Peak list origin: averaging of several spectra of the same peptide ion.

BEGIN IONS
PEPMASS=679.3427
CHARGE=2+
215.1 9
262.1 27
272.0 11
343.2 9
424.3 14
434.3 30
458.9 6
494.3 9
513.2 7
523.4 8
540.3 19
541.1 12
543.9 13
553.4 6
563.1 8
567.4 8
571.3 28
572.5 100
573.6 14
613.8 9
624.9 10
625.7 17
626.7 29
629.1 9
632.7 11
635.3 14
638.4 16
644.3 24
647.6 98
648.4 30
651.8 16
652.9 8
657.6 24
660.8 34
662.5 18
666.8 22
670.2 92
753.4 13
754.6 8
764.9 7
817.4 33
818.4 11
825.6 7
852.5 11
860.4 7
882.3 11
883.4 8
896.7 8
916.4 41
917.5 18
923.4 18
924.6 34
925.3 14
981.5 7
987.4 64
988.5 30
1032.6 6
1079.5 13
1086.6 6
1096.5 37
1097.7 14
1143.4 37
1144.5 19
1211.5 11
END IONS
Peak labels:
215.1  b2
262.1  y2
272.0  b3
343.2  a4
424.3  b5-18
434.3  y4
458.9  y8^2+
494.3  y9^2+
513.2  a6
523.4  b6-18
543.9  y10^2+
553.4  y5-18
571.3  y5
572.5  y11^2+
629.1  y12^2+
670.2  y6
817.4  y7
818.4  y7 M+1
916.4  y8
917.5  y8 M+1
924.6  b9
981.5  b10
987.4  y9
988.5  y9 M+1
1086.6  y10
1096.5  b11
1097.7  b11 M+1
1143.4  y11
1144.5  y11 M+1
1211.5  b12
Peptide matches:
1) TIGVAVM[Oxidation]VHGDDK, probability 0.99
Mods: oxidation on M7 | Chemical formula: C57H96N16O20S | Intensity explained: 57% | Bond coverage: 12 of 12 | Source protein: Putative proline--tRNA ligase C19C7.06 (prs1, O60155) | Residues: 476-488 | Taxon: Schizosaccharomyces pombe

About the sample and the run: Species: Schizosaccharomyces pombe. Fragmentation was carried out by CID. Fragment tolerance: 0.5 m/z.